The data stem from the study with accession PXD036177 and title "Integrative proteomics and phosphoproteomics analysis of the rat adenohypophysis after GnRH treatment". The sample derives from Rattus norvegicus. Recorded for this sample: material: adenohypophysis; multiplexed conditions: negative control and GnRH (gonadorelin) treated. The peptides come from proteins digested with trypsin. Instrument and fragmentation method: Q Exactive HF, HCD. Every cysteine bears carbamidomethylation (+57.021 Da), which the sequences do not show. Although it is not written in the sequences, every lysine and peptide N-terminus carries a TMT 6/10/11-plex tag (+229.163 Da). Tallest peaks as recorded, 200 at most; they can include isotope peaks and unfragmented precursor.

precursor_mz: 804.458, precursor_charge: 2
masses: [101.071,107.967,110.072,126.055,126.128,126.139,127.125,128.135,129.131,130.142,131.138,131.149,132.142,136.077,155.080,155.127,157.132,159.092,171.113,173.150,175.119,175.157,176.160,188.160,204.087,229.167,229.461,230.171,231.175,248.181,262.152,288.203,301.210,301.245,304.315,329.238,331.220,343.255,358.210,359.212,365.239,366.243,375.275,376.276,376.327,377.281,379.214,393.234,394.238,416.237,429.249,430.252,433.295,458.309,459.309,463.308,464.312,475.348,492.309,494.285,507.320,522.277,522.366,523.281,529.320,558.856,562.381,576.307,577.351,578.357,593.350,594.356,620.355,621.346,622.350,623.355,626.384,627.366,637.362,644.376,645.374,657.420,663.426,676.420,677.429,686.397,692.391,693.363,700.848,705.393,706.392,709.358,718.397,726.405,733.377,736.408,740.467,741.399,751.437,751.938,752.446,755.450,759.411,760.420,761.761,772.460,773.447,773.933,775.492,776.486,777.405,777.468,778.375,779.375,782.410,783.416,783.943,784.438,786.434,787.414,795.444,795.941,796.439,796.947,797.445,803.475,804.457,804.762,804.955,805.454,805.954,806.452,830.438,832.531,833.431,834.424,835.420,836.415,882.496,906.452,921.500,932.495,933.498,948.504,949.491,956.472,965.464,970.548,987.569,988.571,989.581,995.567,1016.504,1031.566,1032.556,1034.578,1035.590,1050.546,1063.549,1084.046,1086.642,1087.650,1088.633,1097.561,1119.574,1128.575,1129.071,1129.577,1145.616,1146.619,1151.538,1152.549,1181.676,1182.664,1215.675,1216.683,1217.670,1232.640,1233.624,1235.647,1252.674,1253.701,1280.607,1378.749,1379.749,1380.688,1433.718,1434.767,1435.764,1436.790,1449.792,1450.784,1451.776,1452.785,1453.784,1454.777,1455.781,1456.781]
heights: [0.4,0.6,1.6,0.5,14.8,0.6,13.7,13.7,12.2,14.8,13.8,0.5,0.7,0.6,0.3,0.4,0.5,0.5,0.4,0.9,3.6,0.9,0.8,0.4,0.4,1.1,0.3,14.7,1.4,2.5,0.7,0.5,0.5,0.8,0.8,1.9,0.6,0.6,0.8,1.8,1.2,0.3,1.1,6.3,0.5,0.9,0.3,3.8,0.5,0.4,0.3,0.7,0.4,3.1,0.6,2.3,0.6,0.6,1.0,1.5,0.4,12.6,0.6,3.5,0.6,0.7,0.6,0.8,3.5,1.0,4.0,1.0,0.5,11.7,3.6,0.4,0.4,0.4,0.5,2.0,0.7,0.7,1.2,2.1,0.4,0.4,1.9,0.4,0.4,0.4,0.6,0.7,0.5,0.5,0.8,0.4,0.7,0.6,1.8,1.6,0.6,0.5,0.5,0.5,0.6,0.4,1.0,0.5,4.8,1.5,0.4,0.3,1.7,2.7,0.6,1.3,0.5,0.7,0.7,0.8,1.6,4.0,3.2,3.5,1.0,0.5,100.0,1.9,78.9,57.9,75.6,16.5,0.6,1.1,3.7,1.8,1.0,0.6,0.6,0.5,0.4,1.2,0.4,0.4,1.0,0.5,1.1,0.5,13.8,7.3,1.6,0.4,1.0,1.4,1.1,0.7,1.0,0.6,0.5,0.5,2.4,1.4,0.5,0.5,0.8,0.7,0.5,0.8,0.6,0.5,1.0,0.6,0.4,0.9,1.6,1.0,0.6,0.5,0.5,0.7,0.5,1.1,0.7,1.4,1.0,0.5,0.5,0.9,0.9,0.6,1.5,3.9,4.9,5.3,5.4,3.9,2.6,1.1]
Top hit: YEVPDVVNSK, probability 99%
Molecular formula: C67[13C]8H120N14[15N]2O22
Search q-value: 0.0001
From protein: Glucosidase, alpha; neutral C (Ganc, D4A7G5)
Protein positions: 96-105
Species: Rattus norvegicus
Order not shown by the fragments: none
Peak annotations: 376.28 (y1); 463.31 (y2); 577.35 (y3); 676.42 (y4); 775.49 (y5); 987.57 (y7); 494.29 (y7++); 1086.64 (y8); 1215.68 (y9); 393.23 (b1); 522.28 (b2); 621.35 (b3); 718.40 (b4); 833.43 (b5); 932.50 (b6); 1031.57 (b7); 1145.62 (b8); 1232.64 (b9); 970.55 (y7-NH3); 1128.58 (b8-NH3); 365.24 (a1); 593.35 (a3); 795.44 (p-H2O++); 795.94 (p-NH3++); 804.46 (p++); 136.08 (immonium Y); 230.17 (tag ion); 126.13 (tag reporter); 127.13 (tag reporter); 128.14 (tag reporter); 129.13 (tag reporter); 130.14 (tag reporter); 131.14 (tag reporter); 131.15 (tag reporter); 132.14 (tag reporter iso1); 231.18 (tag ion iso1); 366.24 (a1 iso1); 377.28 (y1 iso1); 394.24 (b1 iso1); 464.31 (y2 iso1); 523.28 (b2 iso1); 578.36 (y3 iso1); 594.36 (a3 iso1); 622.35 (b3 iso1); 623.36 (b3 iso2); 677.43 (y4 iso1); 796.44 (p-NH3++ iso1); 796.95 (p-NH3++ iso2); 797.45 (p-NH3++ iso3); 804.96 (p++ iso1); 805.45 (p++ iso2); 805.95 (p++ iso3); 933.50 (b6 iso1); 988.57 (y7 iso1); 989.58 (y7 iso2); 1087.65 (y8 iso1); 1129.58 (b8-NH3 iso1); 1146.62 (b8 iso1); 1216.68 (y9 iso1)